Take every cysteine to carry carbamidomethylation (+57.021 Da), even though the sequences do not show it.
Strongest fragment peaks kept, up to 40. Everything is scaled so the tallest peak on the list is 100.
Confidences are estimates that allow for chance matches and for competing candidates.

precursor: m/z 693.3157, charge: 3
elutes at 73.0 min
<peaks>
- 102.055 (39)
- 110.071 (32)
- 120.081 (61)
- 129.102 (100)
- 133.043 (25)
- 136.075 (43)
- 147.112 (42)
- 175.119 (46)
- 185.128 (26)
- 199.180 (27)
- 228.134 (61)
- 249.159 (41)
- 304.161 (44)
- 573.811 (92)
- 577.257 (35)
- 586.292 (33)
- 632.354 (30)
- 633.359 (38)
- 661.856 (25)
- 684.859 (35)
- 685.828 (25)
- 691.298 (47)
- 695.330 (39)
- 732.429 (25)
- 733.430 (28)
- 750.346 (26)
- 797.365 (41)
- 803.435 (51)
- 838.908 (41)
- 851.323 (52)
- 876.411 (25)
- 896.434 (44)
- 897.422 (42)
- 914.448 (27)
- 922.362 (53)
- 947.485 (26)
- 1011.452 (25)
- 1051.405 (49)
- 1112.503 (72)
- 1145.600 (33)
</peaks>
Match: VGEEAVETVIEACNGTDER (prob. 0.90)
Elemental formula: C83H136N24O36S
Mass error: -0.8 ppm
Bonds covered: 8 of 18
Species: Bacteroides intestinalis
Labelled peaks:
a2	129.102
y8	922.362
y7	851.323
y9	1051.405
y6	691.298
y1	175.119
b9-H2O	896.434
y2	304.161
b8-H2O	797.365
imm(E)	102.055
y5	577.257
b9	914.448
imm(C(cam))	133.043

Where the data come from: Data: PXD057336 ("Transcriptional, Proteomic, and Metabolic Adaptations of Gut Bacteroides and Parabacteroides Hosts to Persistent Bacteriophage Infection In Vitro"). The peptides come from proteins digested with trypsin. The fragmentation method was HCD, and the measurements were made on Orbitrap Exploris 480.